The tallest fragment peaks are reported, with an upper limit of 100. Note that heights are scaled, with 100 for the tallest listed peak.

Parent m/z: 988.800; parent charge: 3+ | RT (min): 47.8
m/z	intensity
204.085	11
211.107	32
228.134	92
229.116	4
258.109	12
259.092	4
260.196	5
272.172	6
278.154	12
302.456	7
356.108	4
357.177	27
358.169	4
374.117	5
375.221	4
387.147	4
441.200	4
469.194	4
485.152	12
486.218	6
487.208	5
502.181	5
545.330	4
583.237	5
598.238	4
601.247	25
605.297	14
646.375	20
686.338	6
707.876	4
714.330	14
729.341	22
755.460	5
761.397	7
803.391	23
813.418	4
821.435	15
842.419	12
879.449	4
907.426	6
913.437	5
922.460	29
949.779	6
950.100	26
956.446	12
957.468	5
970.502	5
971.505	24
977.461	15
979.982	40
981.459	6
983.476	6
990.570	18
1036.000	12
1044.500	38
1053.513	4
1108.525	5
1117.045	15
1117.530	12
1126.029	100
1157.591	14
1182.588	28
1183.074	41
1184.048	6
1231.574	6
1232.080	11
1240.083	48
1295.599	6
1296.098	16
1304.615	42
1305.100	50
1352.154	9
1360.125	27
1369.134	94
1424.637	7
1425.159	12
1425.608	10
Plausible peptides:
1. VQEEDIYEDSDNLTRPKEPTPTEMK (0.99)
Chemical formula: C125H198N32O49S; Share of listed intensity explained: 67%; Bonds covered: 14 of 24; Organism: Nasonia vitripennis; Order taken from the database: V1-Q2, S10-D11, N12-L13, T14-R15, P16-E18, P19-T20, P21-E23, M24-K25
Explained peaks: 211.11 (b(2)-NH3); 228.13 (b(2)); 258.11 (internal-QE); 259.09 (internal-EE); 278.15 (y(2)); 356.11 (internal-EED-H2O); 357.18 (b(3)); 374.12 (internal-EED); 469.19 (b(4)-NH3); 486.22 (b(4)); 502.18 (internal-QEED); 583.24 (b(5)-H2O); 601.25 (b(5)); 605.30 (y(5)); 686.34 (a(6)); 707.88 (y(12)++); 714.33 (b(6)); 803.39 (y(7)); 821.44 (y(14)++); 922.46 (y(16)++); 979.98 (y(17)++); 1036.00 (y(18)-NH3++); 1044.50 (y(18)++); 1117.05 (y(19)-H2O++); 1117.53 (y(19)-NH3++); 1126.03 (y(19)++); 1157.59 (y(10)); 1182.59 (y(20)++); 1231.57 (y(21)-NH3++); 1232.08 (y(21)-NH3++ 13C); 1240.08 (y(21)++); 1295.60 (y(22)-H2O++); 1296.10 (y(22)-NH3++); 1304.62 (y(22)++); 1360.13 (y(23)-H2O++); 1369.13 (y(23)++); 1424.64 (y(24)-NH3++)

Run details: Sample origin: Nasonia vitripennis. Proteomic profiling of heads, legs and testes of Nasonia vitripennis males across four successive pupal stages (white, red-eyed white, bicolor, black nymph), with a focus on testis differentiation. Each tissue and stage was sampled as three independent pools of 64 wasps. Protease for the digest: trypsin. Spectra from Q Exactive HF.